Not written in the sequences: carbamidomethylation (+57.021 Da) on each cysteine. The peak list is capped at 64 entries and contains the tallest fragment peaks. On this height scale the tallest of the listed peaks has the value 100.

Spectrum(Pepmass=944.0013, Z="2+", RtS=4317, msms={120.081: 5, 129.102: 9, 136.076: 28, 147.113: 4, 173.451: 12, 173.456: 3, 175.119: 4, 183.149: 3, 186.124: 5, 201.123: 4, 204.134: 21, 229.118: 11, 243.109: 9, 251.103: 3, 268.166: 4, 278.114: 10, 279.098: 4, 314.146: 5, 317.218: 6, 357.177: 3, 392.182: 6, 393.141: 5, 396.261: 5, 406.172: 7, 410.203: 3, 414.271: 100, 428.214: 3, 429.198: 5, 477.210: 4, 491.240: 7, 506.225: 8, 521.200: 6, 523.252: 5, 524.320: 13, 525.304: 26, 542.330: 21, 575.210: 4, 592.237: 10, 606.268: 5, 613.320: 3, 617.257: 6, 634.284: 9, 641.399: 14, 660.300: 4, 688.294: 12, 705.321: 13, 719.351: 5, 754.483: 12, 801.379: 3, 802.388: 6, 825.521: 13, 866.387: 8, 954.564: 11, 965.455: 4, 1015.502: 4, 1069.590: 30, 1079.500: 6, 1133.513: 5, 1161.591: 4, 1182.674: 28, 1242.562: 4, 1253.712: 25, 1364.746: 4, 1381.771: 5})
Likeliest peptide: IDYNQALDEALVQPLGK 0.99
Modified residues: none
Calculated monoisotopic mass: 1885.9785 Da
Share of listed intensity explained: 80%
Bonds covered: 15 of 16
Protein: LarA-like N-terminal domain-containing protein (SMUL_1678, A0AA86ALC2)
Protein positions: 34-50
Organism: Sulfurospirillum multivorans
Precursor neutral mass: 1885.988 Da
Order not fixed by the main ion series: I1-D2
Fragment ions: [(147.113, "y1"), (204.134, "y2"), (317.218, "y3"), (414.271, "y4"), (542.330, "y5"), (641.399, "y6"), (754.483, "y7"), (825.521, "y8"), (954.564, "y9"), (1069.590, "y10"), (1182.674, "y11"), (1253.712, "y12"), (1381.771, "y13"), (229.118, "b2"), (392.182, "b3"), (506.225, "b4"), (634.284, "b5"), (705.321, "b6"), (1133.513, "b10"), (129.102, "y1-H2O"), (186.124, "y2-H2O"), (396.261, "y4-H2O"), (525.304, "y5-NH3"), (1364.746, "y13-NH3"), (617.257, "b5-NH3"), (688.294, "b6-NH3"), (801.379, "b7-NH3"), (201.123, "a2"), (243.109, "int(NQ)"), (251.103, "int(DY-CO)"), (268.166, "int(PLG)"), (278.114, "int(YN)"), (279.098, "int(DY)"), (314.146, "int(NQA)"), (393.141, "int(DYN)"), (406.172, "int(YNQ)"), (428.214, "int(QALD)"), (429.198, "int(ALDE)"), (477.210, "int(YNQA)"), (521.200, "int(DYNQ)"), (136.076, "imm Y")]
Apparently also in the isolation window: TGKQEVNSFVALGADAYNVM[Oxidation]LDAMNR (3+), giving y1 175.119, y4 491.240, y5 606.268, y6 719.351, y7 866.387, y8 965.455, y9 1079.500, b11 1161.591, y10 1242.562

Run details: Species listed for the study: Sulfurospirillum multivorans and Sulfurospirillum cavolei NBRC 109482. Recorded for this sample: material: cells; extract: crude extract, short SDS gel cleanup. The proteins were cleaved with trypsin. Data were collected with HCD fragmentation on Orbitrap Fusion.